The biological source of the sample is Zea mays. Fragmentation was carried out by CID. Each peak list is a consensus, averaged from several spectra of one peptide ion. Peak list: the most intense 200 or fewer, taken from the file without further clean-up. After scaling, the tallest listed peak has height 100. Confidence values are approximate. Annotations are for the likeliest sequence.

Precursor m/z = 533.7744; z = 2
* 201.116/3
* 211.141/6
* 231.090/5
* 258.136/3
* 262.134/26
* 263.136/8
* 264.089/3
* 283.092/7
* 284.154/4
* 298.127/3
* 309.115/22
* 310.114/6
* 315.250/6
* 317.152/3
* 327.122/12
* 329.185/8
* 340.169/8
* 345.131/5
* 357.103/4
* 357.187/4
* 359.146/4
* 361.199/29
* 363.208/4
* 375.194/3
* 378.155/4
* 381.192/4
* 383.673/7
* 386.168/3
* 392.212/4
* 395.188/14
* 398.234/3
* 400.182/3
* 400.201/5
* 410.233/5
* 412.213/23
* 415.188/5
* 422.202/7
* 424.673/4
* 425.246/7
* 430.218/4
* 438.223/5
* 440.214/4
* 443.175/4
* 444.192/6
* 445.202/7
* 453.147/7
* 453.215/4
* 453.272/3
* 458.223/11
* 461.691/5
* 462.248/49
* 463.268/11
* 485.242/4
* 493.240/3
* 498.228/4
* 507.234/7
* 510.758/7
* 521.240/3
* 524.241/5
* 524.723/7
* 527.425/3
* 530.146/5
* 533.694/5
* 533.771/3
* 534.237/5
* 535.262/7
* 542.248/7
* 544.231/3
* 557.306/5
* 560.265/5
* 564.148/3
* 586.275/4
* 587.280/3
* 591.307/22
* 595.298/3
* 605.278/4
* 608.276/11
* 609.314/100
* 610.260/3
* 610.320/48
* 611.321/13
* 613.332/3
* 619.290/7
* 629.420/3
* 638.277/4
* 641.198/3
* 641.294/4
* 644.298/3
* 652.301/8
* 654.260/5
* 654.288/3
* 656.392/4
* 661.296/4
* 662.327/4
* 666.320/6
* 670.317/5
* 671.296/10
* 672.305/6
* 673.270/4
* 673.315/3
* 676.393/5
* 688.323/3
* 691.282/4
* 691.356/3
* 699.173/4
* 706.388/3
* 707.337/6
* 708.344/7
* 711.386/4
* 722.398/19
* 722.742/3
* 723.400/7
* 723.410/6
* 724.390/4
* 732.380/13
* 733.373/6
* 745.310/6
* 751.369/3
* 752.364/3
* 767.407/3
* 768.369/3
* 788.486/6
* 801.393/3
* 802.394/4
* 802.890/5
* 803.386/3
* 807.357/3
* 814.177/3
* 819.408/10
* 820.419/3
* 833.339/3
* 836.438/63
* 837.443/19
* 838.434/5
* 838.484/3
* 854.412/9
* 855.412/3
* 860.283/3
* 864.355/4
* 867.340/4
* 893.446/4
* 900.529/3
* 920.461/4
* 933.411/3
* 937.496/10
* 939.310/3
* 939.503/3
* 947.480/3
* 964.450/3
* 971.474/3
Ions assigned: [(609.314, "y_5"), (836.438, "y_7"), (462.248, "y_4"), (610.320, "y_5 iso1"), (361.199, "y_3"), (262.134, "y_2"), (591.307, "y_5-18"), (722.398, "y_6"), (837.443, "y_7 iso1"), (611.321, "y_5 iso2"), (327.122, "b_3-18"), (458.223, "b_4"), (819.408, "y_7-17"), (937.496, "y_8"), (263.136, "y_2 iso1"), (723.400, "y_6 iso1"), (723.410, "y_6 iso1"), (231.090, "b_2"), (838.434, "y_7 iso2"), (345.131, "b_3"), (440.214, "b_4-18"), (605.278, "b_5"), (430.218, "a_4"), (920.461, "b_8"), (201.116, "int(TV)"), (533.771, "precursor^2+"), (317.152, "a_3"), (375.194, "int(NIF)"), (688.323, "b_6-18"), (820.419, "y_7-17 iso1")]
Ranked matches:
* ETNIFTVDK (prob. 0.99)
Modifications: none
Calculated monoisotopic mass: 1065.5342 Da
Bonds covered: 8 of 8
Stretches of unproven order: none